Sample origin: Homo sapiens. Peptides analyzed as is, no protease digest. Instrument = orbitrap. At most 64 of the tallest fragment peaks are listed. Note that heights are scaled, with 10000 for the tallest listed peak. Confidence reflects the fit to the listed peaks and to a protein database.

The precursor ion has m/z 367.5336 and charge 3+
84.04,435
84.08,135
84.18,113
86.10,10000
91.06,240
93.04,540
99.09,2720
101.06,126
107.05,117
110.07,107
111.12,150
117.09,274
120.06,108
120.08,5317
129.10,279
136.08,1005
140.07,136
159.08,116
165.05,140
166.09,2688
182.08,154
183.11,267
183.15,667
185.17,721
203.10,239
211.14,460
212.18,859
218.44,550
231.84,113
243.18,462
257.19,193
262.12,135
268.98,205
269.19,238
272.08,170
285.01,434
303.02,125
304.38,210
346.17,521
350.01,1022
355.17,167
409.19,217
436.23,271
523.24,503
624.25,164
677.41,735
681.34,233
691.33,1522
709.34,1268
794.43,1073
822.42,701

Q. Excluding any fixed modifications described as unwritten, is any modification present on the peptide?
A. Negative.

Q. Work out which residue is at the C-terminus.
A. Residue: phenylalanine (F).

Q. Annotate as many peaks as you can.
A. 86.10 -> imm. L/I | 120.08 -> imm. F | 166.09 -> y1 | 691.33 -> b6-H2O | 709.34 -> b6 | 794.43 -> a7 | 822.42 -> b7 | 346.17 -> b6-H2O 2+ | 523.24 -> b4 | 409.19 -> b3 | 355.17 -> b6 2+ | 262.12 -> b4 2+ | 110.07 -> imm. H

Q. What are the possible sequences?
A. RHDNVSILF
Confidence: 98%

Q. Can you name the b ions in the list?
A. b3, b4, b6 and b7.

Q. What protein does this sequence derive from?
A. Adenylate cyclase type 1 (ADCY1, Q08828), residues 298 to 306.

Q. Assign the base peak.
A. m/z 86.10, ion imm. L/I, the immonium ion of leucine or isoleucine.

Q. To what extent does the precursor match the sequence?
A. The calculated m/z equals 367.5331; accordingly, the error equals +1.4 ppm.